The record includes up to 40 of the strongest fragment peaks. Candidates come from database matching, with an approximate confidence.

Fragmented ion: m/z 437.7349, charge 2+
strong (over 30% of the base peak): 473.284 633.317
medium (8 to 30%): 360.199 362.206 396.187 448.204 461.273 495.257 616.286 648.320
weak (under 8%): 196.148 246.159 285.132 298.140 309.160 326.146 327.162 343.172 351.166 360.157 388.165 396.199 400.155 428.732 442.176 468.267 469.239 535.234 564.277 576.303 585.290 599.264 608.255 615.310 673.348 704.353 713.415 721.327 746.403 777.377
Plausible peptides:
#1 QLGDVSQK | 99%
Modifications: none; Formula: C36H63N11O14; Bonds covered: 5 of 7; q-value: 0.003; Species: Homo sapiens; Measured neutral mass: 873.455 Da; Peptide ends: one end was not made by the enzyme
Peak annotations: 362.206 is y(3), 396.187 is b(4)-H2O, 428.732 is p-H2O^2, 461.273 is y(4), 495.257 is b(5)-H2O, 576.303 is y(5), 615.310 is y(6)-H2O, 616.286 is y(6)-NH3, 633.317 is y(6), 746.403 is y(7)

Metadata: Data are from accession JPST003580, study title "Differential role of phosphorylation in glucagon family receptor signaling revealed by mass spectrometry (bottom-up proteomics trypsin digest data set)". The origin of the sample is Homo sapiens. Recorded for this sample: strain: FreeStyle 293-F; material: cells; treatment: vehicle (DMSO); time: 10 min. Enzymatic digestion was performed using trypsin.